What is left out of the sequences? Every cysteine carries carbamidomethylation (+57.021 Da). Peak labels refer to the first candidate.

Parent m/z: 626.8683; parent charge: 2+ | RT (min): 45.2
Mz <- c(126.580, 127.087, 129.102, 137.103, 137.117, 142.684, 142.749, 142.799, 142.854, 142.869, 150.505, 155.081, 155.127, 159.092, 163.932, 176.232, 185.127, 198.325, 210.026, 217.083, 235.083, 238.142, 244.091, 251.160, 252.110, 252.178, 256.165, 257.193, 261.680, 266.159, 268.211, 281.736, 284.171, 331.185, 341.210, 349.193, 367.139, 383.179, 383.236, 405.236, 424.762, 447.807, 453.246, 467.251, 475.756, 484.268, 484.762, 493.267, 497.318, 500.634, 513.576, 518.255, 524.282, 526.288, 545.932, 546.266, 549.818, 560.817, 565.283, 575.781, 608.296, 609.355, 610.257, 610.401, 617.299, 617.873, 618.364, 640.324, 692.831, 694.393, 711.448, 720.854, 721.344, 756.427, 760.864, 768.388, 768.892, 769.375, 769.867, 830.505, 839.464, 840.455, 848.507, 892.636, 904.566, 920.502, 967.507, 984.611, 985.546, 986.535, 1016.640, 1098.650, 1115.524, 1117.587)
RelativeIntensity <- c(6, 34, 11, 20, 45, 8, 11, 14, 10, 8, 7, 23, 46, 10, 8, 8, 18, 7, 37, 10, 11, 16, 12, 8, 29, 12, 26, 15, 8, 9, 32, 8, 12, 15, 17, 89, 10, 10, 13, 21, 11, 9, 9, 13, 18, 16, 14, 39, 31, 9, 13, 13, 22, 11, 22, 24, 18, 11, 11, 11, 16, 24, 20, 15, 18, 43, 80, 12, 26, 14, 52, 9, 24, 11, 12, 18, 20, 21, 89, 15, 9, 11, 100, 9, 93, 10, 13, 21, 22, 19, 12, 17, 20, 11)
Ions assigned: y1+ at 155.127, y2+ at 268.211, y4+ at 497.318, y5+ at 610.401, y6+ at 711.448, y7+ at 848.507, y7++ at 424.762, y8+ at 984.611, y9+ at 1098.650, b2+ at 155.081, b4+ at 405.236, b7+ at 756.427, b9+ at 985.546, b9++ at 493.267, b10++ at 549.818, y1-H2O+ at 137.117, y7-H2O+ at 830.505, b5-H2O+ at 524.282, b8-H2O+ at 839.464, b8-NH3+ at 840.455, b9-H2O+ at 967.507, b9-H2O++ at 484.268, b9-NH3++ at 484.762, a2+ at 127.087, precursor-H2O++ at 617.873, precursor-NH3++ at 618.364, internal HTLT at 453.246
Putative IDs:
- GPNK(+8)HTLTQIK(+8), probability 0.99
Elemental formula: C42[13C]12H93N13[15N]4O16; Theoretical neutral mass: 1251.7270 Da; Intensity explained: 40%; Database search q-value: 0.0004; Source protein: T-complex protein 1 subunit zeta (CCT6A, P40227); Location: 378-388; Precursor neutral mass: 1251.722 Da; Residues the ladder does not order: G1-P2, T8-Q9

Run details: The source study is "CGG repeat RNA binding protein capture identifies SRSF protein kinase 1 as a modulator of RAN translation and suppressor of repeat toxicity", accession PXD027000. Origin (species): Homo sapiens. Proteins were subjected to digestion with trypsin. MS instrument: Orbitrap Fusion | fragmentation: HCD.